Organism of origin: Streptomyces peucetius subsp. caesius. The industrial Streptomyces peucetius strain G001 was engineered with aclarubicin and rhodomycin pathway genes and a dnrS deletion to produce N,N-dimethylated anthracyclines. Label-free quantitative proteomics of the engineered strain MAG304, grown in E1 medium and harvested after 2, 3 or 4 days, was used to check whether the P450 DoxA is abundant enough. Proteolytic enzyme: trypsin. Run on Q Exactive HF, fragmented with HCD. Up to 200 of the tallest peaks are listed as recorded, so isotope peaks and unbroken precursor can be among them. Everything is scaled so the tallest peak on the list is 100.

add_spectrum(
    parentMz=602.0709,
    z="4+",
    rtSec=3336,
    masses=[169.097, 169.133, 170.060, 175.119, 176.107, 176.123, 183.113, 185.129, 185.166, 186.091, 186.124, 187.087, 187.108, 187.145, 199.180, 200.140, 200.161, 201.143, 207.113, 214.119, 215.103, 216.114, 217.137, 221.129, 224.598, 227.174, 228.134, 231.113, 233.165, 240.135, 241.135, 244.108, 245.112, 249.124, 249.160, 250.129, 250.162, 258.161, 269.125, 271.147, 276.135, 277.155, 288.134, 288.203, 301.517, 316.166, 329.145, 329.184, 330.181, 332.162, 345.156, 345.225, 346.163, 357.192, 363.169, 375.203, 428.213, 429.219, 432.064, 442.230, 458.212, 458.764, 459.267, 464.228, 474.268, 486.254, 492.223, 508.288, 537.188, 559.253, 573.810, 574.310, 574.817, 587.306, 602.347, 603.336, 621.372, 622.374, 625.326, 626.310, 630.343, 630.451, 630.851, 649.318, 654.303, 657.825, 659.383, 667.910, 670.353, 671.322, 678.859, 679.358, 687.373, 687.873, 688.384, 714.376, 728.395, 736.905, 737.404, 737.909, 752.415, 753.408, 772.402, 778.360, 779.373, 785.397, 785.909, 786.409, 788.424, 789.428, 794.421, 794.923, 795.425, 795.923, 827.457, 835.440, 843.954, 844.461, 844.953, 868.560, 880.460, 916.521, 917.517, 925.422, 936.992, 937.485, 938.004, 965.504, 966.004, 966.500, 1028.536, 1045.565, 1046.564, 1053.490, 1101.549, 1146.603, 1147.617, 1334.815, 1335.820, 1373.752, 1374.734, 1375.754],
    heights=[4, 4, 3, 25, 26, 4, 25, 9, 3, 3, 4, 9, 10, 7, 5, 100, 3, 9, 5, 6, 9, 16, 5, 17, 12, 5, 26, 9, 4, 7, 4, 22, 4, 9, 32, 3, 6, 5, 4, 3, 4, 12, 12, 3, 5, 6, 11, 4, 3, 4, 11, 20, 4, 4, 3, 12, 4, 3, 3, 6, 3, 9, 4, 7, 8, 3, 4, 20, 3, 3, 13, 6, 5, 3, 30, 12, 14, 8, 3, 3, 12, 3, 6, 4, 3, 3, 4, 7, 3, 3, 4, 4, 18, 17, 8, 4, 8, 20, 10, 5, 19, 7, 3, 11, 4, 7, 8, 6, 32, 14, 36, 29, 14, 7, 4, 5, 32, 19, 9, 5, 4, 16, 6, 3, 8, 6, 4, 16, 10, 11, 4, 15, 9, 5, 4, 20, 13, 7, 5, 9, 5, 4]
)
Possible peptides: {"NLFTGWVDVNLTEKGEKEAVR": "99%"}
Modified residues: none; Chemical formula: C107H169N29O34; Monoisotopic mass: 2404.2387 Da; Explained intensity: 59%; Bond coverage: 15 of 20; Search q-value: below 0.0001; Protein: 2,3-bisphosphoglycerate-dependent phosphoglycerate mutase (gpmA, A0ABY6I7I8); Position in protein: 22-42; Species: Streptomyces peucetius; Residues the ladder does not order: N1-L2, N10-L11, G15-K17, A19-V20
Explained peaks: y1 (175.119), y1 13C (176.123), int. KG (186.124), int. VD-CO (187.108), a2 (200.140), a2 13C (201.143), int. VN (214.119), int. VD (215.103), int. GW-CO (216.114), int. FT-CO (221.129), b2 (228.134), int. FT-H2O (231.113), int. GW (244.108), int. GW 13C (245.112), int. FT (249.124), int. FT 13C (250.129), int. DVN (329.145), int. NLT (329.184), int. TGW (345.156), y3 (345.225), int. TGW 13C (346.163), b3-H2O (357.192), b3 (375.203), int. VDVN (428.213), int. DVNL (442.230), y8++ (458.764), y8++ 13C (459.267), y4 (474.268), int. FTGW (492.223), y10++ (573.810), y10++ 13C (574.310), y10++ 13C2 (574.817), y12-NH3++ (678.859), y12-NH3++ 13C (679.358), y12++ (687.373), y12++ 13C (687.873), y6-NH3 (714.376), y13-NH3++ (728.395), y13++ (736.905), y13++ 13C (737.404), y13++ 13C2 (737.909), y14-NH3++ (785.909), y14-NH3++ 13C (786.409), y7 (788.424), y7 13C (789.428), y14++ (794.421), y14++ 13C (794.923), y14++ 13C2 (795.425), y14++ 13C3 (795.923), y15-NH3++ (835.440), y15++ (843.954), y15++ 13C (844.461), y8 (916.521), y8 13C (917.517), y16++ (936.992), y17++ (965.504), y17++ 13C (966.004), y17++ 13C2 (966.500), y9-NH3 (1028.536), y9 (1045.565), y9 13C (1046.564), y10 (1146.603)